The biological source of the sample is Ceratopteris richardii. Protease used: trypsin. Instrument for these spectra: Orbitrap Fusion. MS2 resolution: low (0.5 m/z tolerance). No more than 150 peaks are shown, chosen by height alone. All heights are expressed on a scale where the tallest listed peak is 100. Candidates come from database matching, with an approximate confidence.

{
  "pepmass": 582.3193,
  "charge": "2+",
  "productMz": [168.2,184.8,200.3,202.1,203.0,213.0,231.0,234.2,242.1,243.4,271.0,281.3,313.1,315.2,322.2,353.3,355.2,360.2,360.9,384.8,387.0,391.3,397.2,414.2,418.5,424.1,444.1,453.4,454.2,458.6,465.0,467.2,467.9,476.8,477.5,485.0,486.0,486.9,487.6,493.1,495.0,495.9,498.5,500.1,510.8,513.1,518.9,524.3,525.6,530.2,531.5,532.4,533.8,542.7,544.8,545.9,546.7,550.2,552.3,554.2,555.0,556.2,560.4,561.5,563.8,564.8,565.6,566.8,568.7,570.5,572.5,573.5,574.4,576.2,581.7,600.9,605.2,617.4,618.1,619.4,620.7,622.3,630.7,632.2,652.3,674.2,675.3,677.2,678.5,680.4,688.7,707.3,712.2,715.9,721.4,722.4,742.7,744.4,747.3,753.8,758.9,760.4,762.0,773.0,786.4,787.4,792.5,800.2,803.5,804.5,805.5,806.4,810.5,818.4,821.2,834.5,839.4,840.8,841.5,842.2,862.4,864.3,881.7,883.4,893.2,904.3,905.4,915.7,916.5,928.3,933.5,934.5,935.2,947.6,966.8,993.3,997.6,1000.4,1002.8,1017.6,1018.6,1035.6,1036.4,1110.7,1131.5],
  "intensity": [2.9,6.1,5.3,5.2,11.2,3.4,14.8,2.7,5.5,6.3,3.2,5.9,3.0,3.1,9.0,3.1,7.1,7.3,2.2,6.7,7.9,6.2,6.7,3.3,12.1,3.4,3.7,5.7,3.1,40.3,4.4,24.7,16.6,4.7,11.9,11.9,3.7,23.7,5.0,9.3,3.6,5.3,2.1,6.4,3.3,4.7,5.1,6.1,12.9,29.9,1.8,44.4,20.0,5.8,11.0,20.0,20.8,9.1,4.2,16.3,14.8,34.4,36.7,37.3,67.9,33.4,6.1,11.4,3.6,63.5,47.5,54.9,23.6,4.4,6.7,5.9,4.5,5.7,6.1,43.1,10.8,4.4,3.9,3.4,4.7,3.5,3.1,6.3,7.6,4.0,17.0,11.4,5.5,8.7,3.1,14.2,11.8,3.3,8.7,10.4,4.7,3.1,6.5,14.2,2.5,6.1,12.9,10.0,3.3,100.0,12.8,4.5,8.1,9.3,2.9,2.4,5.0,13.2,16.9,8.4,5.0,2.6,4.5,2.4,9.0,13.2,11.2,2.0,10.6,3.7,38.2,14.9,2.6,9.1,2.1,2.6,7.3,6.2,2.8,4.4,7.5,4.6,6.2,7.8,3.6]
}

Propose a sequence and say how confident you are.
TEEGKPYVLK [confident, 98%]

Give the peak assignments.
ion	m/z
a2	203.0
b2-H2O	213.0
b2	231.0
b3	360.2
p-H2O++	573.5
y5	619.4
y6	747.3
y7	804.5
y7 isotope	805.5
b8	904.3
y8-H2O	915.7
y8-NH3	916.5
y8	933.5
y8 isotope	934.5
b9	1017.6

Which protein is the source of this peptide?
Aspartate aminotransferase (KP509_39G043800, A0A8T2Q0S4), residues 80 to 89.

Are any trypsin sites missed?
None.